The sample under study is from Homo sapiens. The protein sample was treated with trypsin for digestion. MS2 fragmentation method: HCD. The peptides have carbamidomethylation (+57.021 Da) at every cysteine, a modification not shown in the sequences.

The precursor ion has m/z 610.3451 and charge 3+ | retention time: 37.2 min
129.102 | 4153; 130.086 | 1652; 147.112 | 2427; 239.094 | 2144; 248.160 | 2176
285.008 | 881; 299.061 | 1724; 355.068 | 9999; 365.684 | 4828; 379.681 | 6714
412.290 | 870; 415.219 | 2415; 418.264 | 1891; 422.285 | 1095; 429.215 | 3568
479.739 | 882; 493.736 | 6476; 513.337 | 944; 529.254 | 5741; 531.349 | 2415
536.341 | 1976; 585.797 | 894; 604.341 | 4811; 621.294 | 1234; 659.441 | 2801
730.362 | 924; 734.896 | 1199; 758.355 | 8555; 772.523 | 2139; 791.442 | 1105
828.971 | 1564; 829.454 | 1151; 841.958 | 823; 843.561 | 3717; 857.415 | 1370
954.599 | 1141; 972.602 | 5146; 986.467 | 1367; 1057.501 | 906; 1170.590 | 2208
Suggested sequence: ATYREHVEAIKIGLTK
Confidence: 99%
PTMs: none
Chemical formula: C82H137N23O24
Calculated mass: 1828.0207 Da
Matched intensity: 78%
Backbone bonds with an ion: 12 of 15
Residues the ladder does not order: A1-T2, Y3-E5
Marked peaks: y1-H2O (129.102); y1-NH3 (130.086); y1 (147.112); y2 (248.160); b6++ (379.681); IKIG internal (412.290); y4 (418.264); y8++ (422.285); b7++ (429.215); b8++ (493.736); y5-H2O (513.337); b9++ (529.254); y5 (531.349); y10++ (536.341); b10++ (585.797); p-H2O+++ (604.341); b5 (621.294); y6 (659.441); a6 (730.362); b13++ (734.896); b6 (758.355); y7 (772.523); b14++ (791.442); y14++ (828.971); b15++ (841.958); y8 (843.561); b7 (857.415); y9-H2O (954.599); y9 (972.602); b8 (986.467); b9 (1057.501); b10 (1170.590)